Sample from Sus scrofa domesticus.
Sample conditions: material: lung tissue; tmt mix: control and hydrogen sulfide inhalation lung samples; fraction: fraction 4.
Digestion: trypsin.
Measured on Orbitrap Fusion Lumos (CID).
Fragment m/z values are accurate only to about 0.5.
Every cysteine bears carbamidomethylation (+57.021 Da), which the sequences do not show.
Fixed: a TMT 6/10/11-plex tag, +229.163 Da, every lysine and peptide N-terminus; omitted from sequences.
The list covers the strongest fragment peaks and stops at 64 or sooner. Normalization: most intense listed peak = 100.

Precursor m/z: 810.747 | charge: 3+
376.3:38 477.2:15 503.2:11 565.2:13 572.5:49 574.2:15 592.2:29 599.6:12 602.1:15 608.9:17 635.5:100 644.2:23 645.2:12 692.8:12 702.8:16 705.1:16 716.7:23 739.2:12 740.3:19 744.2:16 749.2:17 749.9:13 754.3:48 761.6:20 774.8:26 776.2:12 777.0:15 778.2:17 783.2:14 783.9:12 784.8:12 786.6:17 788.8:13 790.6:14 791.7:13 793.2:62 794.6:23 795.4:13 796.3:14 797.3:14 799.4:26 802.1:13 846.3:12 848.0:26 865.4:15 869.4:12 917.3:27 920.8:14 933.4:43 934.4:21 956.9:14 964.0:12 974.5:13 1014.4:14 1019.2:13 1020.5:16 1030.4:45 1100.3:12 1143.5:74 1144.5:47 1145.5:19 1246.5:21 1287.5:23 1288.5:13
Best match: GGFTFGSMDSAPLPSASFVLGR
Conf.: 90%
Could also be: -
Formula: C107[13C]4H169N26[15N]O32S | Monoisotopic mass: 2429.2252 Da | Matched intensity: 40% | Backbone bonds with an ion: 8 of 21 | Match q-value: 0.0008 | Order not fixed by the main ion series: G1-T4, S7-M8, D9-A11, P14-L20, G21-R22
Ions assigned:
572.5 y(11)++
574.2 b(4)-H2O+ or y(5)-NH3+
592.2 b(4)+
635.5 b(11)-H2O++
644.2 b(11)++
692.8 b(12)++
739.2 b(5)+
749.2 y(7)+ or b(13)++
778.2 b(6)-H2O+
796.3 b(6)+
846.3 y(17)++
865.4 b(7)-H2O+
933.4 y(9)+
934.4 y(9)+ isotope
1014.4 b(8)+
1100.3 b(20)++
1143.5 y(11)+
1144.5 y(11)+ isotope
1287.5 b(11)+
1288.5 b(11)+ isotope